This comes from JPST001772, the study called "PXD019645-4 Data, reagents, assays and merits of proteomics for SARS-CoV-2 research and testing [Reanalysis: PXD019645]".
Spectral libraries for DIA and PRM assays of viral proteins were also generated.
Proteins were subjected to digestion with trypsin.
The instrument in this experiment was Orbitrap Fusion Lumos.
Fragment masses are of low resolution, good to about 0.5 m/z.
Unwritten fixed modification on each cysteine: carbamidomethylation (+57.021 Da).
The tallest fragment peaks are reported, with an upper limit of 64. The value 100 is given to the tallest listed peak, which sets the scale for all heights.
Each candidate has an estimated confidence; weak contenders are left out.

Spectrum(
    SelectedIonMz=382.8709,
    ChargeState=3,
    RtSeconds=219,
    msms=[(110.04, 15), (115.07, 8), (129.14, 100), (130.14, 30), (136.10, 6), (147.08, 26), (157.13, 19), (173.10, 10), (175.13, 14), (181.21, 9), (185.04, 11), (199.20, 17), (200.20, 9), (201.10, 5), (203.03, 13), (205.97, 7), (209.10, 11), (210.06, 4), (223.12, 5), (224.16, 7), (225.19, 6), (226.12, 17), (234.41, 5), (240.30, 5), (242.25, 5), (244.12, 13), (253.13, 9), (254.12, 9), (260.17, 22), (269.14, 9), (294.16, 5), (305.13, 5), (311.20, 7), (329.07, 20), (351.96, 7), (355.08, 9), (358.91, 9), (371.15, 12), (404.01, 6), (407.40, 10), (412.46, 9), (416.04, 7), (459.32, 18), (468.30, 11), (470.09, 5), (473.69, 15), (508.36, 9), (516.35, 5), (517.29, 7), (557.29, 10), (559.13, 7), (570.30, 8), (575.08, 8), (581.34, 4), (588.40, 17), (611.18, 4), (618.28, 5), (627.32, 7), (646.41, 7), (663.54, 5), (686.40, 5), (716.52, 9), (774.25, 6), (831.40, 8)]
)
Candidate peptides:
1. LSDDKEAQLK (prob. 99%)
Calculated mass: 1145.5928 Da
Error: -1.7 ppm
Share of listed intensity explained: 37%
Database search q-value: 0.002
Order not shown by the fragments: A7-Q8
Assigned peaks: y(1) (147.08), y(2) (260.17), y(4) (459.32), y(5) (588.40), y(6) (716.52), y(6)++ (358.91), y(7) (831.40), y(8)++ (473.69), y(9)++ (517.29), b(5) (559.13), y(1)-H2O (129.14), y(2)-H2O (242.25), a(2) (173.10), y(3)-NH3 or b(7)-H2O++ (371.15)